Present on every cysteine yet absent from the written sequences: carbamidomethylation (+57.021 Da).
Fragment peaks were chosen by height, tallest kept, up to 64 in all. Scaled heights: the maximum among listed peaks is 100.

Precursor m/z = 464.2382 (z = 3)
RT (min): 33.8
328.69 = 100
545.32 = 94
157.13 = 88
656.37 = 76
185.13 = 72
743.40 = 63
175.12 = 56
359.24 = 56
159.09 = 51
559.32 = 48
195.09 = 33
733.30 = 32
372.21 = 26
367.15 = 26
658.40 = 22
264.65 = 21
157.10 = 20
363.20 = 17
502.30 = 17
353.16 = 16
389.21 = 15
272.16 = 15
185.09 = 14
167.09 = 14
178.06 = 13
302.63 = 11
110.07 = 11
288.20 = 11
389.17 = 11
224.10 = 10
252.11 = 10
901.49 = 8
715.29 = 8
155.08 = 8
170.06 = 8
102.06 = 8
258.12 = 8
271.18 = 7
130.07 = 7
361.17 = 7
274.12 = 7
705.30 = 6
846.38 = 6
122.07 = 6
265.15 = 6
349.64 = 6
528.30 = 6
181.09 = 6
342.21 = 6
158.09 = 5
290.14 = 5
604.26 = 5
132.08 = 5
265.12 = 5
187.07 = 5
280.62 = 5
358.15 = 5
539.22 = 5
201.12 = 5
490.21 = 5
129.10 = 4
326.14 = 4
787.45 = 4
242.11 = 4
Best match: GHGHTGGEIWAIR
Match confidence: 99%
Modified residues: none
Molecular formula: C61H91N21O17
Monoisotopic mass: 1389.6902 Da
Precursor error: +1.9 ppm
Bond coverage: 11 of 12
Protein: Oxidase, FAD binding (MXAN_1676, Q1DBP5)
Location: 145-157
Precursor neutral mass: 1389.693 Da
Residues whose order the peaks leave open: G1-H2
Ions assigned: Imm-E = 102.06 | Imm-H = 110.07 | y1-NH3 = 158.09 | Imm-W = 159.09 | a2 = 167.09 | y1 = 175.12 | int(GE) = 187.07 | b2 = 195.09 | b3 = 252.11 | int(WA) = 258.12 | y4-NH3²⁺ = 264.65 | y2-NH3 = 271.18 | b6²⁺ = 274.12 | y2 = 288.20 | b7²⁺ = 302.63 | y3-NH3 = 342.21 | int(GHTG) = 353.16 | b8-H2O²⁺ = 358.15 | y3 = 359.24 | a4 = 361.17 | b8²⁺ = 367.15 | b4 = 389.17 | b5 = 490.21 | y4-NH3 = 528.30 | y4 = 545.32 | b7 = 604.26 | y5 = 658.40 | a8 = 705.30 | b8-H2O = 715.29 | b8 = 733.30 | y6 = 787.45 | b9 = 846.38 | y8 = 901.49
Looks chimeric with: ALSPGLVDR (2+, m/z 464.27): b2 = 185.13 | b3 = 272.16 | y2 = 290.14 | y3 = 389.21 | y4 = 502.30 | y5 = 559.32 | y6 = 656.37 | y7 = 743.40

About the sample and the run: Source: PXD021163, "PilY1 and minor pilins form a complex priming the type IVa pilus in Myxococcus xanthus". In terms of species, the sample is from Myxococcus xanthus DK 1622. Sample conditions: strain: DK1622 derivative. The sample was digested using trypsin. The experiment used Q Exactive as its mass spectrometer.